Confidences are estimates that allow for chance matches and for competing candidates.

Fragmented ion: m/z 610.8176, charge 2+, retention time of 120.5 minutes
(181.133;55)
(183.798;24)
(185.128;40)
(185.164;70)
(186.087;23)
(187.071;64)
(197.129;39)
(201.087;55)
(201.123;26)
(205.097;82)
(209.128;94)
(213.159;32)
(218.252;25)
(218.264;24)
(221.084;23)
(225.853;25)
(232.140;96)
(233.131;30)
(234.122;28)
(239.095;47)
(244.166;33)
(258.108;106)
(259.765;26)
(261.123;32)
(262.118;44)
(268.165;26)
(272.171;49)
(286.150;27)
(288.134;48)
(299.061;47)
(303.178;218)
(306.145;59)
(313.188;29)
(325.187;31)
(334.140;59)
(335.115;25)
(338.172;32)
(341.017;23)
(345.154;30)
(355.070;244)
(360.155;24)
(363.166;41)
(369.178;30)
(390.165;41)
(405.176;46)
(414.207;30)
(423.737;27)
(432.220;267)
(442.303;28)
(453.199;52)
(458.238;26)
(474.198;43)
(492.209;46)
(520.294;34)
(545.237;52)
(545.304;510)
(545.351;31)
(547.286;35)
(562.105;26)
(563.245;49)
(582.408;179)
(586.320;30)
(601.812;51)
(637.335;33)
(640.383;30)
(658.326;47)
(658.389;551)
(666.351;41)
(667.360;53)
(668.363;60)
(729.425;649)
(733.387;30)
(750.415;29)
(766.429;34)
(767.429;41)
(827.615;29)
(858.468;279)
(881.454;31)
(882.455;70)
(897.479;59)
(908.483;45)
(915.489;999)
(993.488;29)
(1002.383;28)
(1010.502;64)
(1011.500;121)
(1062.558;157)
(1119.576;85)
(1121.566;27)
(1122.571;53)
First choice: TGFGEALLEAGR (prob. 99%)
Mods: none; Calculated monoisotopic mass: 1219.6197 Da; Precursor mass error: +0.8 ppm; Explained intensity: 66%; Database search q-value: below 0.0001; Protein match: Transketolase, C-terminal subunit (CT0804, Q8KE86); Protein's organism: Chlorobaculum tepidum; Residues the ladder does not order: G11-R12
Matched peaks:
  185.128 internal AL
  187.071 internal GE
  201.087 internal EA
  205.097 internal GF
  232.140 y2
  258.108 internal GEA
  262.118 internal GFG
  286.150 y3-NH3
  288.134 b3-H2O
  303.178 y3
  306.145 b3
  334.140 internal FGE
  345.154 b4-H2O
  363.166 b4
  405.176 internal FGEA
  414.207 y4-H2O
  432.220 y4
  474.198 b5-H2O
  492.209 b5
  545.237 b6-H2O
  545.304 y5
  563.245 b6
  601.812 precursor-H2O^2
  640.383 y6-H2O
  658.326 b7-H2O
  658.389 y6
  729.425 y7
  858.468 y8
  897.479 y9-H2O
  915.489 y9
  1062.558 y10
  1119.576 y11

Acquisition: Material from Chlorobaculum tepidum TLS was analysed. Recorded for this sample: material: whole cell lysate; time: 40 hours post incubation. The enzyme used for digestion was trypsin. Fragmented by HCD.